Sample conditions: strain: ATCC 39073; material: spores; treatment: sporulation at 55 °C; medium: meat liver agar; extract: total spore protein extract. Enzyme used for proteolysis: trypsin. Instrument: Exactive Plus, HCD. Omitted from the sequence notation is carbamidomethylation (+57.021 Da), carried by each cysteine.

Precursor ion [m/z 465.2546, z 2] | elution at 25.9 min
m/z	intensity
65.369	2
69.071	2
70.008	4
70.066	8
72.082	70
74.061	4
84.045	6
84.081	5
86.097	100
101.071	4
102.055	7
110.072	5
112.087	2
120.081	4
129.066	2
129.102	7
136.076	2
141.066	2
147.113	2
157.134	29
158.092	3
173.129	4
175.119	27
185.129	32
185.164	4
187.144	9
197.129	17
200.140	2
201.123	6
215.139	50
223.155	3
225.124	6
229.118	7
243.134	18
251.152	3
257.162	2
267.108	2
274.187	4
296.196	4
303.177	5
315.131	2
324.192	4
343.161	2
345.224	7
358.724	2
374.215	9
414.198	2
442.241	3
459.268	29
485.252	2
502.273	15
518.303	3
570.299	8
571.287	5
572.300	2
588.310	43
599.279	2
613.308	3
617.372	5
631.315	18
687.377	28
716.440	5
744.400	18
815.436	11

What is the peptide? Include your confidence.
  ELVENAVR, probability 99%

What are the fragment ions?
mz,ion
175.119,y1
274.187,y2
345.224,y3
459.268,y4
588.310,y5
687.377,y6
243.134,b2
158.092,y1-NH3
257.162,y2-NH3
442.241,y4-NH3
570.299,y5-H2O
571.287,y5-NH3
225.124,b2-H2O
324.192,b3-H2O
102.055,a1
215.139,a2
201.123,int VE-CO
229.118,int VE
315.131,int ENA
343.161,int VEN
414.198,int VENA
72.082,Imm-V
84.045,Imm-E-H2O
86.097,Imm-L/I
112.087,Imm-R-NH3
Probably mixed in: IALEQAGAR, 2+, precursor 464.76. Ions: b2 185.129, y3 303.177, y4 374.215, y5 502.273, y6 631.315, y7 744.400, y8 815.436